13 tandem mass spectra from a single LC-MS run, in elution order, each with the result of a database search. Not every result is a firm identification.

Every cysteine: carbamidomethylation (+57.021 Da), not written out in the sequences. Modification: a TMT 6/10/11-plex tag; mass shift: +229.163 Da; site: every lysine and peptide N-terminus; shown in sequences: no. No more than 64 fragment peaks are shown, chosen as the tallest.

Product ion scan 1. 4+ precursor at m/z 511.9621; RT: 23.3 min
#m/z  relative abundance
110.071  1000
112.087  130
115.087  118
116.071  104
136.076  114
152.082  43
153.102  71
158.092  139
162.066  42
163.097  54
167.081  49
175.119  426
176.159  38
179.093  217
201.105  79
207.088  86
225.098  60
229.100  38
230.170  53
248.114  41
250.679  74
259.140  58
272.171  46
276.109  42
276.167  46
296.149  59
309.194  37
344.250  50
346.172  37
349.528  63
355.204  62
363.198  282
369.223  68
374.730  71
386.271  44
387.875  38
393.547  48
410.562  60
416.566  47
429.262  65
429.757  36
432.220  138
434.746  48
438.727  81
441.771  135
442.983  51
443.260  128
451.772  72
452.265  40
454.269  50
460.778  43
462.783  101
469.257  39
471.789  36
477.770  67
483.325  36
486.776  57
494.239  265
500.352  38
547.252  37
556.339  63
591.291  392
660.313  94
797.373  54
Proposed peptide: RRHS[+79.9663]HS[+79.9663]HS[+79.9663]PMSTR - 95%
Backbone bonds with an ion: 6 of 12; Residues the ladder does not order: R2-S8
Matched peaks: 110.071 = imm. H | 112.087 = imm. R-NH3 | 158.092 = y1-NH3 | 175.119 = y1 | 201.105 = int. PM-CO | 229.100 = int. PM | 230.170 = tag ion | 259.140 = y2-NH3 | 276.167 = y2 | 296.149 = y5(2+) | 346.172 = y3-NH3 | 363.198 = y3 | 374.730 = b4-H3PO4(2+) | 386.271 = b1 | 443.260 = b5-H3PO4(2+) | 494.239 = y4 | 591.291 = y5 | 660.313 = y6-H3PO4 | 797.373 = y7-H3PO4

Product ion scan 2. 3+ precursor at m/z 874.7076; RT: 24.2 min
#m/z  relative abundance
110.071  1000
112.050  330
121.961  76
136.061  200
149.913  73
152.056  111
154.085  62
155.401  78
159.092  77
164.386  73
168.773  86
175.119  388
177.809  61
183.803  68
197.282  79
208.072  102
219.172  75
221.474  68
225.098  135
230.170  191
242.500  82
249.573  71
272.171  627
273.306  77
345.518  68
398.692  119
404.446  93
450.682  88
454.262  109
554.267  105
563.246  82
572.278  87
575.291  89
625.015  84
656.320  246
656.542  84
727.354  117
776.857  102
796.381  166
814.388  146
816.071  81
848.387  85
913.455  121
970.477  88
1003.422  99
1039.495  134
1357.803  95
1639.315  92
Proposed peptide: SHSDASVGSHSSTESEHGSSS[+79.9663]PR selected as M+1 - 65%; or SHSDASVGSHSSTESEHGS[+79.9663]SSPR selected as M+1 - 10%; or SHSDASVGSHSSTESEHGSS[+79.9663]SPR selected as M+1 - 10%; or other - 15%
The doubt is over which residue is modified.
Matched peaks for the first candidate: 110.071 = imm. H | 175.119 = y1 | 225.098 = int. HS | 230.170 = tag ion | 272.171 = y2 | 398.692 = b6-H2O(2+) | 454.262 = b2 | 572.278 = y6-H3PO4 | 656.320 = b4 | 727.354 = b5 | 796.381 = b6-H2O | 814.388 = b6 | 913.455 = b7 | 970.477 = b8 | 1039.495 = b9-H2O

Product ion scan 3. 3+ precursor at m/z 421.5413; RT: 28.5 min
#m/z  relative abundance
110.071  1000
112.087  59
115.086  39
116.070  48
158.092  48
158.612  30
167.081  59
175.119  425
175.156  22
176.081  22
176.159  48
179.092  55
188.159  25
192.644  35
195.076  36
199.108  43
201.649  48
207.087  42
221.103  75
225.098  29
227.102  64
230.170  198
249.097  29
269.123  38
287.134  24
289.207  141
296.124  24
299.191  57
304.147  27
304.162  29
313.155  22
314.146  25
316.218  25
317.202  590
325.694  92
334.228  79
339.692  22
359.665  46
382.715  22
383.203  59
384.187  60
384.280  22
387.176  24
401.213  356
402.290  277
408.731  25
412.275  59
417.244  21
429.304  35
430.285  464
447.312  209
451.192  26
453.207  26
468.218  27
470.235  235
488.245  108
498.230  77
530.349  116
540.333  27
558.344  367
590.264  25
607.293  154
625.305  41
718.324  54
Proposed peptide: SIQHS[+79.9663]PER - 99%
Backbone bonds with an ion: 6 of 7; Peptide ends: one end was not made by the enzyme; Residues the ladder does not order: H4-S5
Matched peaks: 110.071 = imm. H | 112.087 = imm. R-NH3 | 158.092 = y1-NH3 | 175.119 = y1 | 199.108 = int. PE-CO | 227.102 = int. PE | 230.170 = tag ion | 287.134 = y2-NH3 | 289.207 = a1 | 304.147 = y5-H3PO4(2+) | 304.162 = y2 | 317.202 = b1 | 339.692 = b4-NH3(2+) | 382.715 = b5-H3PO4(2+) | 383.203 = y3-H2O | 384.187 = y3-NH3 | 401.213 = y3 | 402.290 = a2 | 412.275 = b2-H2O | 430.285 = b2 | 470.235 = y4-H3PO4 | 530.349 = a3 | 540.333 = b3-H2O | 558.344 = b3 | 607.293 = y5-H3PO4

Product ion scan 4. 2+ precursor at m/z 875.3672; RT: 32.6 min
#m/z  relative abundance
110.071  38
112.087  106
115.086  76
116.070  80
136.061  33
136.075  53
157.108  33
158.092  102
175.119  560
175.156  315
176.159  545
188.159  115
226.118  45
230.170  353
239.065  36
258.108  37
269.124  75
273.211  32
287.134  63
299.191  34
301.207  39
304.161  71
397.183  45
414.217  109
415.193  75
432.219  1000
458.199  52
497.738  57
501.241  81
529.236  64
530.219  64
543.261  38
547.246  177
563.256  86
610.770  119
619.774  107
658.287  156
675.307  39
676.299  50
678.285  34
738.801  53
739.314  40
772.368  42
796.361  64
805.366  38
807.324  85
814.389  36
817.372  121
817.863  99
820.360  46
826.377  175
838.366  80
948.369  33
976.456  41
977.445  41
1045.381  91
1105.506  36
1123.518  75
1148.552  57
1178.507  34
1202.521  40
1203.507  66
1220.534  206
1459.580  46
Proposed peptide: S[+79.9663]DEDRYQNGAER selected as M+1 - 70%; or other - 30%
Matched peaks: 112.087 = imm. R-NH3 | 136.075 = imm. Y | 157.108 = y1-H2O | 158.092 = y1-NH3 | 175.119 = y1 | 230.170 = tag ion | 258.108 = int. GAE | 287.134 = y2-NH3 | 304.161 = y2 | 414.217 = b2-H3PO4 | 415.193 = y4-NH3 | 432.219 = y4 | 529.236 = y5-NH3 | 543.261 = b3-H3PO4 | 563.256 = int. DRYQ | 610.770 = y10-NH3(2+) | 658.287 = b4-H3PO4 | 814.389 = b5-H3PO4 | 820.360 = y7-NH3 | 976.456 = y8-NH3 | 977.445 = b6-H3PO4 | 1105.506 = b7-H3PO4 | 1203.507 = b7 | 1220.534 = y10-NH3

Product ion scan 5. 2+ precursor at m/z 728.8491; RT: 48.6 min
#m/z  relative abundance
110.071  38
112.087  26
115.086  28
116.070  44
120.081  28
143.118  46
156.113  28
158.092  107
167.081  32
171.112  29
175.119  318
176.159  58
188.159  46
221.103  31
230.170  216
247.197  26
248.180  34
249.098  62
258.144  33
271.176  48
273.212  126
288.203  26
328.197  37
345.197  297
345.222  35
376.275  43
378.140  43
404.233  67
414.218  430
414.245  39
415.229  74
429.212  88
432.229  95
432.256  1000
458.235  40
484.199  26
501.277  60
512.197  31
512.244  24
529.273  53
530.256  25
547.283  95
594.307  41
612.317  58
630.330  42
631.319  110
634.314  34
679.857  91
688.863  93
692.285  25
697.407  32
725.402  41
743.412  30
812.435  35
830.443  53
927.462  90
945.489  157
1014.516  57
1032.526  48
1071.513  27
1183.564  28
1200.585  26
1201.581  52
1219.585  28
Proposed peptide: DSPTLS[+79.9663]N[+0.9840]SGIR - 90%
Backbone bonds with an ion: 9 of 10; Residues the ladder does not order: P3-T4
Matched peaks: 112.087 = imm. R-NH3 | 143.118 = int. GI-CO | 158.092 = y1-NH3 | 171.112 = int. GI | 175.119 = y1 | 230.170 = tag ion | 258.144 = int. SGI | 271.176 = y2-NH3 | 288.203 = y2 | 328.197 = y3-NH3 | 345.197 = b1 | 345.222 = y3 | 404.233 = a2 | 414.218 = b2-H2O | 414.245 = y4-H2O | 415.229 = y4-NH3 | 432.229 = b2 | 432.256 = y4 | 530.256 = y5-NH3 | 547.283 = y5 | 612.317 = b4-H2O | 630.330 = b4 | 679.857 = parent-H3PO4(2+) | 725.402 = b5-H2O | 743.412 = b5 | 812.435 = b6-H3PO4 | 927.462 = b7-H3PO4 | 1014.516 = y10-H3PO4 | 1071.513 = b9-H3PO4

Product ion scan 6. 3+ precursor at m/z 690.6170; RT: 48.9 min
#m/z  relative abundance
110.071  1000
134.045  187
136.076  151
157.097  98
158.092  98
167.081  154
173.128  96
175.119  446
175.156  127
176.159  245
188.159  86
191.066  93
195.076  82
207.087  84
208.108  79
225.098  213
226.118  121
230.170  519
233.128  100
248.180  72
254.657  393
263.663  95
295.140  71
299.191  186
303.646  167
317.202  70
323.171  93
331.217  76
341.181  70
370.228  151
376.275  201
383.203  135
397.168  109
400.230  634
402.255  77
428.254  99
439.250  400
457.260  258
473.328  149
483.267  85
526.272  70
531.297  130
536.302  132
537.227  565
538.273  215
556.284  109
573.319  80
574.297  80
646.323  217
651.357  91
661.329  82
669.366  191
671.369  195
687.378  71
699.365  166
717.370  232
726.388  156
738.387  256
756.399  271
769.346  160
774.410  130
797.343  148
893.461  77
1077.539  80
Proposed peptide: S[+79.9663]AS[+79.9663]PYPS[+79.9663]HSLSSPQR - 30%; or S[+79.9663]AS[+79.9663]PYPSHS[+79.9663]LSSPQR - 15%; or S[+79.9663]ASPY[+79.9663]PS[+79.9663]HSLSSPQR - 10%; or S[+79.9663]AS[+79.9663]PYPSHSLSS[+79.9663]PQR - 10%; or other - 35%
The doubt is over which residue is modified.
Matched peaks for the first candidate: 110.071 = imm. H | 136.076 = imm. Y | 158.092 = y1-NH3 | 175.119 = y1 | 230.170 = tag ion | 370.228 = b2-H3PO4 | 383.203 = y3-NH3 | 397.168 = b1 | 400.230 = y3 | 537.227 = b3-H3PO4 | 556.284 = y5-H2O | 574.297 = y5 | 669.366 = y6-H2O | 687.378 = y6 | 756.399 = y7-H2O | 774.410 = y7 | 797.343 = b5-H3PO4 | 893.461 = y8-H2O | 1077.539 = y10-H3PO4

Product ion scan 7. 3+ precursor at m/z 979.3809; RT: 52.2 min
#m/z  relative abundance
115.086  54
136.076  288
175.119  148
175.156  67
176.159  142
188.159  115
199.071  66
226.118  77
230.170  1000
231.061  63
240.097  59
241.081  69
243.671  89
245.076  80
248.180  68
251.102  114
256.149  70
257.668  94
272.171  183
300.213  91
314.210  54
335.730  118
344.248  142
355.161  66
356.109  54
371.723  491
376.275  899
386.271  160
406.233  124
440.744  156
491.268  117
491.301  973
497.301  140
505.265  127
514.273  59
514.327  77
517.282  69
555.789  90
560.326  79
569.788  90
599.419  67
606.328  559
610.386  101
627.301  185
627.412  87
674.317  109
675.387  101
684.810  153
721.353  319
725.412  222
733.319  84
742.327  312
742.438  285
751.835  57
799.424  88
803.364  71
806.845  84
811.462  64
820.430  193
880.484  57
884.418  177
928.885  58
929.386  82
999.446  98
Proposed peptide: RQIDSS[+79.9663]EEDDDEEDY[+79.9663]DN[+0.9840]DK - 60%; or other - 40%
Matched peaks: 136.076 = imm. Y | 230.170 = tag ion | 231.061 = int. DD | 245.076 = int. ED | 257.668 = b2(2+) | 314.210 = b3(2+) | 371.723 = b4(2+) | 376.275 = y1 | 386.271 = b1 | 406.233 = b5-H2O(2+) | 491.301 = y2 | 497.301 = b2-NH3 | 514.273 = b7-H3PO4(2+) | 514.327 = b2 | 599.419 = a3 | 606.328 = y3 | 610.386 = b3-NH3 | 627.412 = b3 | 721.353 = y4 | 725.412 = b4-NH3 | 742.438 = b4 | 811.462 = b5-H2O

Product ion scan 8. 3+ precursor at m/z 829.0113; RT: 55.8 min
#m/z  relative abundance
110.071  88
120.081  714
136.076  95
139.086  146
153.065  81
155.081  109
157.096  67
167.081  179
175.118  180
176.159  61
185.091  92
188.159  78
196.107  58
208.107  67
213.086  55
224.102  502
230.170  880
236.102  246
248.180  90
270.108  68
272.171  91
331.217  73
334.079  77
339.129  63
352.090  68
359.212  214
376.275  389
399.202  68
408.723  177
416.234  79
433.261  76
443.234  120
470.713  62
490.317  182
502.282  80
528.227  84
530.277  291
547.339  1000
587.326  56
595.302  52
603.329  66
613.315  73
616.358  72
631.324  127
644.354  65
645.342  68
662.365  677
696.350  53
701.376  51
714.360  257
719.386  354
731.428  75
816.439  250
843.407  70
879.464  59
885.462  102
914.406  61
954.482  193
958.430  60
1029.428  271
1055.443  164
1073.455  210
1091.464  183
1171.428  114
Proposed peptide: EGNTTEDDFPS[+79.9663]S[+79.9663]PGN[+0.9840]GNK - 90%
Backbone bonds with an ion: 11 of 17; Residues the ladder does not order: T5-D8, F9-S12
Matched peaks: 120.081 = imm. F | 155.081 = int. PG | 230.170 = tag ion | 270.108 = int. PGN[+0.9840] | 331.217 = a1 | 359.212 = b1 | 376.275 = y1 | 408.723 = y6(2+) | 416.234 = b2 | 443.234 = y7-H3PO4(2+) | 490.317 = y2 | 502.282 = a3 | 530.277 = b3 | 547.339 = y3 | 603.329 = a4 | 613.315 = b4-H2O | 631.324 = b4 | 644.354 = y4-H2O | 645.342 = y4-NH3 | 662.365 = y4 | 714.360 = b5-H2O | 719.386 = y5 | 816.439 = y6 | 843.407 = b6-H2O | 885.462 = y7-H3PO4 | 958.430 = b7-H2O | 1073.455 = b8-H2O | 1091.464 = b8

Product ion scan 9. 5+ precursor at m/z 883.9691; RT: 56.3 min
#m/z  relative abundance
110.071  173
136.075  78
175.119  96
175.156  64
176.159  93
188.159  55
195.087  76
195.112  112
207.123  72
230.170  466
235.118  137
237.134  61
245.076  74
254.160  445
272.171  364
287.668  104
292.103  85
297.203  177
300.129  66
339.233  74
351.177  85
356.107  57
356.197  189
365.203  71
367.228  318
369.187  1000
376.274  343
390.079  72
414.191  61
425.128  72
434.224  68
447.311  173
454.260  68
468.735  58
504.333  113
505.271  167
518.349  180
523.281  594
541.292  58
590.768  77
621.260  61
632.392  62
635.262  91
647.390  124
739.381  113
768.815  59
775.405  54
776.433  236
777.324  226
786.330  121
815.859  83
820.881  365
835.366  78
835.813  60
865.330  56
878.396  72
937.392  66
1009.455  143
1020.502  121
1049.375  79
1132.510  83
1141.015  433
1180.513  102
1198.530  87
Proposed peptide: HSS[+79.9663]PHQS[+79.9663]EDEEDPRN[+0.9840]GPLEEDGERYDEDEEAAK - 80%; or HSS[+79.9663]PHQS[+79.9663]EDEEDPRNGPLEEDGERYDEDEEAAK selected as M+1 - 5%; or other - 15%
The extra dalton could be deamidation or an isotope peak.
Matched peaks for the first candidate: 110.071 = imm. H | 136.075 = imm. Y | 230.170 = tag ion | 339.233 = a1 | 367.228 = b1 | 369.187 = int. DPR | 376.274 = y1 | 447.311 = y2 | 454.260 = b2 | 518.349 = y3 | 523.281 = b3-H3PO4 | 621.260 = b3 | 647.390 = y4 | 776.433 = y5 | 820.881 = y12(2+) | 878.396 = y13(2+) | 1020.502 = y7 | 1132.510 = y18-NH3(2+) | 1141.015 = y18(2+) | 1198.530 = y19(2+)

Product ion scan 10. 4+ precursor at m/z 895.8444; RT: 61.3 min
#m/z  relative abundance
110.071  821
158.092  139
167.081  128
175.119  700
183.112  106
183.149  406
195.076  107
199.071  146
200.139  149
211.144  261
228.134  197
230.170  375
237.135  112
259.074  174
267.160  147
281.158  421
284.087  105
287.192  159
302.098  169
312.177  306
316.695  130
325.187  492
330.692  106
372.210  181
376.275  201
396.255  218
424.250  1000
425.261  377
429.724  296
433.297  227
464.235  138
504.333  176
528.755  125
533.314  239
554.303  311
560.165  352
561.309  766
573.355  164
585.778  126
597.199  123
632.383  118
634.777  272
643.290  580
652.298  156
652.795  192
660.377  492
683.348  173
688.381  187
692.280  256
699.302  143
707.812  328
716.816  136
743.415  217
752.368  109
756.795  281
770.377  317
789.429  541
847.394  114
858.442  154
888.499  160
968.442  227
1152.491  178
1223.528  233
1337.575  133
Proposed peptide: GHHVT[+79.9663]DS[+79.9663]ENDEPLNLNAS[+79.9663]DS[+79.9663]ESEELHR - 70%; or GHHVT[+79.9663]DS[+79.9663]ENDEPLNLNAS[+79.9663]DSES[+79.9663]EELHR - 20%
The doubt is over which residue is modified.
Matched peaks for the first candidate: 110.071 = imm. H | 158.092 = y1-NH3 | 175.119 = y1 | 183.149 = int. PL-CO | 200.139 = int. LN-CO | 211.144 = int. PL | 228.134 = int. LN | 230.170 = tag ion | 237.135 = int. HV | 281.158 = b3(2+) | 287.192 = b1 | 312.177 = y2 | 325.187 = int. PLN | 330.692 = b4(2+) | 372.210 = b5-H3PO4(2+) | 396.255 = a2 | 424.250 = b2 | 425.261 = y3 | 429.724 = b6-H3PO4(2+) | 533.314 = a3 | 554.303 = y4 | 561.309 = b3 | 632.383 = a4 | 660.377 = b4 | 683.348 = y5 | 692.280 = b10-H3PO4(2+) | 743.415 = b5-H3PO4 | 752.368 = y6-H2O | 756.795 = b11-H3PO4(2+) | 770.377 = y6 | 858.442 = b6-H3PO4 | 968.442 = y8-H3PO4

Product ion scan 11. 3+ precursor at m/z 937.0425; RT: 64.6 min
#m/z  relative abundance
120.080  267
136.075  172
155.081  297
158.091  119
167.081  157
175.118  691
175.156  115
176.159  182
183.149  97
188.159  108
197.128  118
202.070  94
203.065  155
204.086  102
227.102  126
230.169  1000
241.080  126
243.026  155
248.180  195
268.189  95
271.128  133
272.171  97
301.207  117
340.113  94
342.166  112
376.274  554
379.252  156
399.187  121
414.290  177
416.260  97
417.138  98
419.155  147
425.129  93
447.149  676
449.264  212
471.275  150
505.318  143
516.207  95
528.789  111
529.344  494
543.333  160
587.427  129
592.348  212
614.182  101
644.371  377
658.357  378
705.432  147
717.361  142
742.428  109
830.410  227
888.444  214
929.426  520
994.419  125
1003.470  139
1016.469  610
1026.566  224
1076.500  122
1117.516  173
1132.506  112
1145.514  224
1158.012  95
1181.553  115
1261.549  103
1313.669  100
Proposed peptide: KTS[+79.9663]S[+79.9663]DDES[+79.9663]EEDEDDLLQR - 75%; or KT[+79.9663]SS[+79.9663]DDES[+79.9663]EEDEDDLLQR - 15%
The doubt is over which residue is modified.
Matched peaks for the first candidate: 158.091 = y1-NH3 | 175.118 = y1 | 230.169 = tag ion | 379.252 = b3-H3PO4(2+) | 416.260 = y3 | 529.344 = y4 | 587.427 = b1 | 644.371 = y5 | 888.444 = y7 | 1003.470 = y8 | 1132.506 = y9 | 1261.549 = y10

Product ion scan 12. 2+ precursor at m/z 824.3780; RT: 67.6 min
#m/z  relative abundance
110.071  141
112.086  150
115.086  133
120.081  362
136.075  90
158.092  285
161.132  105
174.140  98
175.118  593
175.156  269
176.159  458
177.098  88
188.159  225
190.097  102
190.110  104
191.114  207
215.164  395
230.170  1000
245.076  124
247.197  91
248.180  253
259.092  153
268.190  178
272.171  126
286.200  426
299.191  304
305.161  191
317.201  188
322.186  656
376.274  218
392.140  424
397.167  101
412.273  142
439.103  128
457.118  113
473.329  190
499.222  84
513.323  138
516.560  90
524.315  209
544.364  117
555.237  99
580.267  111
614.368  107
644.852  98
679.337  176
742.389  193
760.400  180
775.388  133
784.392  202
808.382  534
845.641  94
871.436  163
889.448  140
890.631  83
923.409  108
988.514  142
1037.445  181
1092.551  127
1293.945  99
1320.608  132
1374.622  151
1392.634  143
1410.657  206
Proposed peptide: S[+79.9663]LTNDEVEEFR - 85%; or SLT[+79.9663]NDEVEEFR - 15%
The doubt is over which residue is modified.
Backbone bonds with an ion: 8 of 10; Peptide ends: one end was not made by the enzyme; Residues the ladder does not order: L2-T3
Matched peaks for the first candidate: 112.086 = imm. R-NH3 | 120.081 = imm. F | 158.092 = y1-NH3 | 175.118 = y1 | 230.170 = tag ion | 305.161 = y2-NH3 | 322.186 = y2 | 397.167 = b1 | 412.273 = b2-H3PO4 | 513.323 = b3-H3PO4 | 580.267 = y4 | 679.337 = y5 | 742.389 = b5-H3PO4 | 775.388 = parent-H3PO4(2+) | 808.382 = y6 | 871.436 = b6-H3PO4 | 923.409 = y7 | 1037.445 = y8

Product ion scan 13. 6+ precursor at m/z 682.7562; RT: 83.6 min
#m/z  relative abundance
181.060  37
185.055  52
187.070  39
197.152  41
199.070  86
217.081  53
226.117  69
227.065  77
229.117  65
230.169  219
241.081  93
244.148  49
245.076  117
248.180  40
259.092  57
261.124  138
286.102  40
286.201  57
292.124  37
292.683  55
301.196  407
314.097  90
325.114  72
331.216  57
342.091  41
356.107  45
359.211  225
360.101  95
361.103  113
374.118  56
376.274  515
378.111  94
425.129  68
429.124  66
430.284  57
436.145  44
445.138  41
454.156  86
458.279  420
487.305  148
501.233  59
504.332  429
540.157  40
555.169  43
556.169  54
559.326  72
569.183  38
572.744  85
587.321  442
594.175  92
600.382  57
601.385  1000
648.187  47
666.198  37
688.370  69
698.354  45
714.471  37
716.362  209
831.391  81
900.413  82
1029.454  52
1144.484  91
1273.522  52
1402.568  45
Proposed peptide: EVEEDS[+79.9663]EDEEMS[+79.9663]EDEEDDS[+79.9663]S[+79.9663]GEEVVIPQK - 98%
Backbone bonds with an ion: 9 of 28; Residues the ladder does not order: S6-V25
Matched peaks: 187.070 = int. GE | 217.081 = int. ED-CO | 226.117 = int. PQ | 227.065 = int. ED-H2O | 229.117 = int. VE | 230.169 = tag ion | 241.081 = int. EE-H2O | 245.076 = int. ED | 259.092 = int. EE | 292.683 = y3-NH3(2+) | 301.196 = y3(2+) | 331.216 = a1 | 342.091 = int. EDD-H2O | 356.107 = int. EED-H2O | 359.211 = b1 | 360.101 = int. EDD | 374.118 = int. EED | 376.274 = y1 | 430.284 = a2 | 458.279 = b2 | 487.305 = y2-NH3 | 504.332 = y2 | 559.326 = a3 | 587.321 = b3 | 601.385 = y3 | 688.370 = a4 | 698.354 = b4-H2O | 714.471 = y4 | 716.362 = b4 | 831.391 = b5 | 900.413 = b6-H3PO4 | 1029.454 = b7-H3PO4 | 1144.484 = b8-H3PO4 | 1273.522 = b9-H3PO4 | 1402.568 = b10-H3PO4

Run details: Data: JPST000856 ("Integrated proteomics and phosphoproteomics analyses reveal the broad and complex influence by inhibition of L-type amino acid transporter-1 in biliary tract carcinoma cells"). The sample material stems from Homo sapiens. Sample details: strain: KKU-100; material: biliary tract cancer cells; extract: IMAC phosphopeptide enrichment. Proteolysis was carried out with trypsin. The instrument was Q Exactive.